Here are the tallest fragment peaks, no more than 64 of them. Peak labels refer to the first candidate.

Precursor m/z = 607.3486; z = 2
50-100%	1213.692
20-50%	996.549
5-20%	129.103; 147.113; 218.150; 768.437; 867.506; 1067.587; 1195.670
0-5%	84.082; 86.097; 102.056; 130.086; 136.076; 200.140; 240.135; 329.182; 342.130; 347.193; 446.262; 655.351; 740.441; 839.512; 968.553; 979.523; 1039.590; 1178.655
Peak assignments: imm K-NH3 = 84.082 | imm L/I = 86.097 | imm E = 102.056 | y1-H2O = 129.103 | y1-NH3 = 130.086 | y1 = 147.113 | y2-H2O = 200.140 | y2 = 218.150 | y3-H2O = 329.182 | y3 = 347.193 | y4 = 446.262 | b5 = 655.351 | a6 = 740.441 | b6 = 768.437 | a7 = 839.512 | b7 = 867.506 | a8 = 968.553 | b8-NH3 = 979.523 | b8 = 996.549 | a9 = 1039.590 | b9 = 1067.587 | parent = 1213.692
Sequences that fit:
1. QRLEQLVEAK | almost certain, 99%
Elemental formula: C52H92N16O17
Precursor error: +0.0 ppm
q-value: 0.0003
Source protein: Ras association domain-containing protein 4 (RASSF4, Q9H2L5)
Residues: 312-321
Taxon: Homo sapiens
Precursor neutral mass: 1212.683 Da
Residues the ladder does not order: Q1-Q5

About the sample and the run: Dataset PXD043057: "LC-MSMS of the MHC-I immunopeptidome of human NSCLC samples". The biological material was derived from Homo sapiens. Recorded for this sample: material: lung tumor tissue; clinical group: non-small cell lung carcinoma; extract: MHC class I immunoprecipitation (W6/32), eluted peptides. Undigested sample; no protease applied. For these measurements the instrument was orbitrap.